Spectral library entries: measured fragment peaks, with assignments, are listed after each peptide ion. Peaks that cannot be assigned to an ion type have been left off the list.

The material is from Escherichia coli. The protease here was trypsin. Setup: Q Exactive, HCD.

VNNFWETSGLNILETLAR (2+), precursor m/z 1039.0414
```text
    158.093 <12> [y1-17]
    159.092 <34> [imm W]
    175.119 <42> [y1]
    197.091 <11> [b2-17]
    197.128 <20> [int. TL-18]
    200.139 <11> [int. LN-28]
    214.118 <64> [b2]
    215.139 <15> [int. TL]
    228.134 <12> [int. LN]
    229.093 <25> [int. NN]
    234.123 <23> [int. NF-28]
    243.133 <10> [int. LE]
    246.156 <17> [y2]
    262.118 <11> [int. NF]
    311.134 <15> [b3-17]
    328.161 <59> [b3]
    334.154 <10> [int. FW]
    376.160 <23> [int. NNF]
    447.235 <19> [a4]
    448.198 <11> [int. NFW]
    458.207 <10> [b4-17]
    460.287 <30> [y4]
    475.230 <19> [b4]
    589.332 <20> [y5]
    661.308 <12> [b5]
    702.415 <28> [y6]
    929.547 <30> [y8]
    1099.646 <61> [y10]
    1186.678 <58> [y11]
    1287.726 <100> [y12]
    1398.758 <17> [y13-18]
    1399.743 <11> [y13-17]
    1416.770 <97> [y13]
    1602.848 <78> [y14]
    1749.924 <16> [y15]
```
Posterior probability: 99%

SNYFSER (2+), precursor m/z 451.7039
```text
    84.044 <18> [imm E-18]
    87.055 <23> [imm N]
    102.055 <11> [imm E]
    112.087 <11> [imm R-17]
    120.081 <44> [imm F]
    136.076 <100> [imm Y]
    158.092 <14> [y1-17]
    174.087 <12> [a2]
    175.119 <88> [y1]
    185.055 <28> [b2-17]
    202.082 <74> [b2]
    304.160 <9> [y2]
    373.181 <16> [y3-18]
    374.164 <12> [y3-17]
    391.193 <82> [y3]
    538.261 <62> [y4]
    701.325 <38> [y5]
```
Posterior probability: 99%